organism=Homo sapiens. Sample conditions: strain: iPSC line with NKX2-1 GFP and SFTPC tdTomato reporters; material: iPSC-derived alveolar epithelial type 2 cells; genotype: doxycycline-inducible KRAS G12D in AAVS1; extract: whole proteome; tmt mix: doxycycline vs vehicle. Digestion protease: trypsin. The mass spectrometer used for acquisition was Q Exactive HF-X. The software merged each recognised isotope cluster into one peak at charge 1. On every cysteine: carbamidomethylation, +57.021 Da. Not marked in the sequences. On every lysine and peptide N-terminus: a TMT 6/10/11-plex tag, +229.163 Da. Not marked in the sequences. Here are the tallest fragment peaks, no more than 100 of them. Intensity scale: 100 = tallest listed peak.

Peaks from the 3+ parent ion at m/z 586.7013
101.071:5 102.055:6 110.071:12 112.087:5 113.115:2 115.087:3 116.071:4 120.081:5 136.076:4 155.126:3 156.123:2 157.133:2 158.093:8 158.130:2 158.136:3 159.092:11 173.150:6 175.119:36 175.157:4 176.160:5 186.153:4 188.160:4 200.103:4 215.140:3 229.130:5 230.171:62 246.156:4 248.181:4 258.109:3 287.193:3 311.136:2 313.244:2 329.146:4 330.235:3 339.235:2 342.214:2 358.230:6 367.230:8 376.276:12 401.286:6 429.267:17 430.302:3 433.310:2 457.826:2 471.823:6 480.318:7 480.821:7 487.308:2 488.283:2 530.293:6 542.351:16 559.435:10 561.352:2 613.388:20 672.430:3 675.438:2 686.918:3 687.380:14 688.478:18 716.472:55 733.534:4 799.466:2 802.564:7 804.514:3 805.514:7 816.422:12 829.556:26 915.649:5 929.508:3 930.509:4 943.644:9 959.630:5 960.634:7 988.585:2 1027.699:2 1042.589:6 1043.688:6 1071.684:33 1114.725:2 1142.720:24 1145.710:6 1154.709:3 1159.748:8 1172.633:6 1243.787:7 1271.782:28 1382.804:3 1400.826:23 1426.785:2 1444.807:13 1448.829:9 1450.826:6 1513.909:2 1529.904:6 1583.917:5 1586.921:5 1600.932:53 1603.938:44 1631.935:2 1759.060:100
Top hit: GAAIAWPEKK
Confidence: probable
Lower-ranked matches: none found
PTMs: only the fixed ones; Formula: C74[13C]12H139N16[15N]3O19; Calculated mass: 1757.0808 Da; Precursor mass error: +0.7 ppm; Share of listed intensity explained: 19%; Cleavages seen: 8 of 9; Source protein: Calmodulin-regulated spectrin-associated protein 1 (CAMSAP1, Q5T5Y3); Position in protein: 456-465; Taxon: Homo sapiens; Residues the ladder does not order: P7-E8
Peak labels: 376.276 -> y1, 733.534 -> y2, 959.630 -> y4, 480.318 -> y4^2+, 1145.710 -> y5, 287.193 -> b1, 358.230 -> b2, 429.267 -> b3, 542.351 -> b4, 613.388 -> b5, 799.466 -> b6, 330.235 -> a2, 102.055 -> imm. E, 159.092 -> imm. W, 230.171 -> whole tag, 480.821 -> y4^2+ iso1